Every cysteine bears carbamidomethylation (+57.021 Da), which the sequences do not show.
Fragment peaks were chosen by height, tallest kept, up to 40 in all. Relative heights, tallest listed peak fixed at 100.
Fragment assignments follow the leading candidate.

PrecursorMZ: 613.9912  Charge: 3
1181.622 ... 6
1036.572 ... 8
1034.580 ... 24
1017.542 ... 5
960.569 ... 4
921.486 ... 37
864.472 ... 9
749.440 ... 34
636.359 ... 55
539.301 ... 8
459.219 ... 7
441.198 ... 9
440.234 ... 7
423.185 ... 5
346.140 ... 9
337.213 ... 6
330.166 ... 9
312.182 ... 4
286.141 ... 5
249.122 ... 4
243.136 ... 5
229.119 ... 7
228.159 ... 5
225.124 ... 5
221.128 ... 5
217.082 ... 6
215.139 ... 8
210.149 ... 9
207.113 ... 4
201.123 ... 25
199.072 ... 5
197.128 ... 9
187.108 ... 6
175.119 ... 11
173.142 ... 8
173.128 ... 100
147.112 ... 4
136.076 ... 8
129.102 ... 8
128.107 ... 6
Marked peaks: 173.128 is a2, 636.359 is y5, 921.486 is y8, 749.440 is y6, 201.123 is b2, 1034.580 is y9, 175.119 is y1, 864.472 is y7, 330.166 is b3, 197.128 is internal PV, 215.139 is internal EL-CO, 539.301 is y4, 229.119 is internal VE, 440.234 is y3, 217.082 is internal DT, 1181.622 is y10, 1017.542 is y9-NH3, 221.128 is internal TF-CO, 243.136 is internal EL, 225.124 is internal EL-H2O, 286.141 is internal LGD, 199.072 is internal DT-H2O, 312.182 is y2, 249.122 is internal TF
Candidate: TVELDTFLGDLPVQHR (very strong)
PTMs: none
Calculated monoisotopic mass: 1838.9527 Da
Precursor error: -0.5 ppm
Share of listed intensity explained: 79%
Cleavages seen: 12 of 15
Source protein: Actin-modulator (RRG08_012697, A0AAE1DWH0)
Neutral mass: 1838.952 Da

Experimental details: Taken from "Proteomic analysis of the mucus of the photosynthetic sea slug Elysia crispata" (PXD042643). The sample originates from Elysia crispata. The protein sample was treated with trypsin for digestion. Acquisition details: instrument Q Exactive, fragmentation HCD.